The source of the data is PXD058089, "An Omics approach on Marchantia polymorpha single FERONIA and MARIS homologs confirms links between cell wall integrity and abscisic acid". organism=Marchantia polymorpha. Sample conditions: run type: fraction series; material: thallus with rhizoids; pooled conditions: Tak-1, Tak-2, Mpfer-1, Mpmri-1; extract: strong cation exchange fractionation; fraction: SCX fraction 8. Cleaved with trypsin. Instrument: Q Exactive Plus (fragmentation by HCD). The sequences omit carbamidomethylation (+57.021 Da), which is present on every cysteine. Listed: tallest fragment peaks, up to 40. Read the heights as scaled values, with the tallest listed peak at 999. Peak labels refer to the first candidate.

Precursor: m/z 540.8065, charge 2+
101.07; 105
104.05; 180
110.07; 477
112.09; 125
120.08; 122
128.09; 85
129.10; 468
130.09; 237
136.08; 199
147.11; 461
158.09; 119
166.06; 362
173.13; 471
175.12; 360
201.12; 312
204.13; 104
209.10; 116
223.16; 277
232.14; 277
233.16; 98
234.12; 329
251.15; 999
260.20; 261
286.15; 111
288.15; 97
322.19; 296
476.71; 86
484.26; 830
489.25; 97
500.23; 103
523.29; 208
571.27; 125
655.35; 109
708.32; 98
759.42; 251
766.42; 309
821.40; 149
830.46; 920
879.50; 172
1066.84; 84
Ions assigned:
y1 147.11
y2 260.20
y6 759.42
y7 830.46
y8(2+) 484.26
b2 251.15
b3 322.19
y1-H2O 129.10
y1-NH3 130.09
a2 223.16
HA internal 209.10
LQEE internal 500.23
Q immonium 101.07
H immonium 110.07
Proposed peptide: LHALQEEIK
Estimated probability: 99%
Modified residues: none; Formula: C48H81N13O15; Calculated mass: 1079.5975 Da; Explained intensity: 55%; Backbone bonds with an ion: 5 of 8; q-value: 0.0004; Neutral mass: 1079.598 Da; Order not shown by the fragments: L4-E7